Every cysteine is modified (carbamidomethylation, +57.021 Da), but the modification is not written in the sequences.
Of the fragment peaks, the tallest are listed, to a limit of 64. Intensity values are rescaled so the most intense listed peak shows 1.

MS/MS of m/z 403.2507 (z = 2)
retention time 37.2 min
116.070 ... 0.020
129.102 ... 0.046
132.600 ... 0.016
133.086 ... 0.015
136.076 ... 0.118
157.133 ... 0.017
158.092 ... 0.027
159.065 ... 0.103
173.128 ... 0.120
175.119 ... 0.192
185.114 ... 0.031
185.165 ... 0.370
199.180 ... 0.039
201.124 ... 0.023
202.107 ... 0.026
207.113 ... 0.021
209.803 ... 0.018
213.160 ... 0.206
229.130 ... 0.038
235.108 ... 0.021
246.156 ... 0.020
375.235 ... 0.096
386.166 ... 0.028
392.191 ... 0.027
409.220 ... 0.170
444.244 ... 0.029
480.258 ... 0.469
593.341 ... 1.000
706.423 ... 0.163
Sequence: VLLAYAR, 99%
Molecular formula: C38H64N10O9; From protein: TBC1 domain family member 30 (TBC1D30, Q9Y2I9); Residues: 324-330; Taxon: Homo sapiens
Annotation:
116.070 ... 0.020 [?]
129.102 ... 0.046 [?]
132.600 ... 0.016 [?]
133.086 ... 0.015 [?]
136.076 ... 0.118 [imm(Y)]
157.133 ... 0.017 [?]
158.092 ... 0.027 [y1-NH3+]
159.065 ... 0.103 [?]
173.128 ... 0.120 [?]
175.119 ... 0.192 [y1+]
185.114 ... 0.031 [?]
185.165 ... 0.370 [a2+]
199.180 ... 0.039 [?]
201.124 ... 0.023 [?]
202.107 ... 0.026 [?]
207.113 ... 0.021 [internal AY-CO]
209.803 ... 0.018 [?]
213.160 ... 0.206 [b2+]
229.130 ... 0.038 [y2-NH3+]
235.108 ... 0.021 [internal AY]
246.156 ... 0.020 [y2+]
375.235 ... 0.096 [?]
386.166 ... 0.028 [?]
392.191 ... 0.027 [y3-NH3+]
409.220 ... 0.170 [y3+]
444.244 ... 0.029 [?]
480.258 ... 0.469 [y4+]
593.341 ... 1.000 [y5+]
706.423 ... 0.163 [y6+]

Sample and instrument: This one is from Homo sapiens. Digested with trypsin. Ion dissociation was performed by HCD.